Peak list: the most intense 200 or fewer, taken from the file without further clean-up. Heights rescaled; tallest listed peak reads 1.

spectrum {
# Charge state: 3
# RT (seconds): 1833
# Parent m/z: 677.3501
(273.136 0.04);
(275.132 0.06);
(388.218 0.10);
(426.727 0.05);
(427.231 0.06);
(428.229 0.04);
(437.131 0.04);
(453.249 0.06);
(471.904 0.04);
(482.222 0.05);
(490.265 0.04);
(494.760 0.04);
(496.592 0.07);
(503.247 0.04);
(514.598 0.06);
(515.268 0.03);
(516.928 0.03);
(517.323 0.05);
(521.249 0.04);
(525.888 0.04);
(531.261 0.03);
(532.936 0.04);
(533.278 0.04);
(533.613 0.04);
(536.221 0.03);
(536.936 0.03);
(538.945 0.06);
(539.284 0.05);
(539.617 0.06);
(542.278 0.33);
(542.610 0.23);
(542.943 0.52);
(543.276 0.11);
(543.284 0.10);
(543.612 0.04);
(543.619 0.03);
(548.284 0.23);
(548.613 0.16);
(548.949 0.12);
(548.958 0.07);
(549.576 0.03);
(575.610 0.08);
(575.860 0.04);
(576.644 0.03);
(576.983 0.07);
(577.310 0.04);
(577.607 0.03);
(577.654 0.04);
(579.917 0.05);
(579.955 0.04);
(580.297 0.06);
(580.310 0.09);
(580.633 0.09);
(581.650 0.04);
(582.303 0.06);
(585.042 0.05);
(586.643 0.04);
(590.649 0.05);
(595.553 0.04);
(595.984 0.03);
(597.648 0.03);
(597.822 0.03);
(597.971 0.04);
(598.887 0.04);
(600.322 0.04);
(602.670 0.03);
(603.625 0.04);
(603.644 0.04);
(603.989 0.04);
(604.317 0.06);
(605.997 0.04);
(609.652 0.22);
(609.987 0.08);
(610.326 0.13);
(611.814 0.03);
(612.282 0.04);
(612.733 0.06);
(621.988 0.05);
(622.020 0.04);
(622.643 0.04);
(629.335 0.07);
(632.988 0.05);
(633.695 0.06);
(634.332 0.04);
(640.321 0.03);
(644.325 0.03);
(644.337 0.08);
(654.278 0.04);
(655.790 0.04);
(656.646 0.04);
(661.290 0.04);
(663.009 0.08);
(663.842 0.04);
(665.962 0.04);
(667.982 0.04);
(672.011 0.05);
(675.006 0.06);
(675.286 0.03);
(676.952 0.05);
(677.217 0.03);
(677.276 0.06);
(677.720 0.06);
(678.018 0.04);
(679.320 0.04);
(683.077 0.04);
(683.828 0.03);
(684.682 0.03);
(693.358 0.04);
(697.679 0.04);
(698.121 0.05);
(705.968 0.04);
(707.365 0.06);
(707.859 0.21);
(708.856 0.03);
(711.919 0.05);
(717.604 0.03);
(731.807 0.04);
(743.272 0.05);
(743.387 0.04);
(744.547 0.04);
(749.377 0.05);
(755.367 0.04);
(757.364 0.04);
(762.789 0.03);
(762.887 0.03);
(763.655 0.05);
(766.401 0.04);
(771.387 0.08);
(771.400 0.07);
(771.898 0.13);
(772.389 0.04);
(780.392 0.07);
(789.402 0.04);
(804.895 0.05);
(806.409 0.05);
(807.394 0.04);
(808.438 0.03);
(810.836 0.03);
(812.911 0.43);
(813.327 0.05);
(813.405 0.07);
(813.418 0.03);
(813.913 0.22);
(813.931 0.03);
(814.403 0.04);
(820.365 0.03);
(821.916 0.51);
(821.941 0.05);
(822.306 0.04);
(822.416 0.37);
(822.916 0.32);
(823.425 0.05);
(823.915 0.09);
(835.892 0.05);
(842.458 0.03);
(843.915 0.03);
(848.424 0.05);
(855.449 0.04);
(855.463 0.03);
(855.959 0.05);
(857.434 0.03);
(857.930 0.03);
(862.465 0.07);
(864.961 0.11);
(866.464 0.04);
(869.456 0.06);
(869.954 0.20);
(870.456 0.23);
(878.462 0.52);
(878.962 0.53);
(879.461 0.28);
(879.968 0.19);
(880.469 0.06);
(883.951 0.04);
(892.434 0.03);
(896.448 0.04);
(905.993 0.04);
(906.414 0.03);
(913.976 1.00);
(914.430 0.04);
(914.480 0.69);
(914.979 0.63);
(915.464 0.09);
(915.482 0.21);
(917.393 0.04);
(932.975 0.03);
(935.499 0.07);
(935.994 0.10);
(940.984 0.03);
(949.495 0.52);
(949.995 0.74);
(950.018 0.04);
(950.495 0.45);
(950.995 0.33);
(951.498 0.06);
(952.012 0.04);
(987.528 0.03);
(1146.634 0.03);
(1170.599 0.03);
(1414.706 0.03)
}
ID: MGGTKTQTISLGQGQGPIAAN
Match probability: 80%
Measured neutral mass: 2029.028 Da
Fragment ions: b19^2 = 913.976; y20^2 = 949.995; b19^2 iso1 = 914.480; b19^2 iso2 = 914.979; b18^2 iso1 = 878.962; b20^2 = 949.495; b18^2 = 878.462; b17^2 = 821.916; y20^2 iso1 = 950.495; b17-H2O^2 = 812.911; b17^2 iso1 = 822.416; y20^2 iso2 = 950.995; b17^2 iso2 = 822.916; b18^2 iso2 = 879.461; b18-NH3^2 iso1 = 870.456; b19^2 iso3 = 915.482; b18-NH3^2 = 869.954; b18^2 iso3 = 879.968; y4 = 388.218; b17-H2O^2 iso1 = 813.405; y20^2 iso3 = 951.498; b18-H2O^2 = 869.456; y3 = 275.132; b17^2 iso3 = 823.425; y9 = 855.449; b10^2 = 503.247; b20-NH3^2 = 940.984; b17-H2O^2 iso1 = 813.418; y17^2 = 842.458

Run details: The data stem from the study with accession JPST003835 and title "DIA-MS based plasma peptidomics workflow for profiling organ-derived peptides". The sample under study is from Mus musculus. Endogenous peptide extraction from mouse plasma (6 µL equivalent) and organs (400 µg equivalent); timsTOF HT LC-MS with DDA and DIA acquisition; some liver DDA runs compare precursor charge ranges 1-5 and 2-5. Sample conditions: material: pancreas; extract: endogenous peptide extract. No protease was used to prepare these peptides. MS used: timsTOF HT.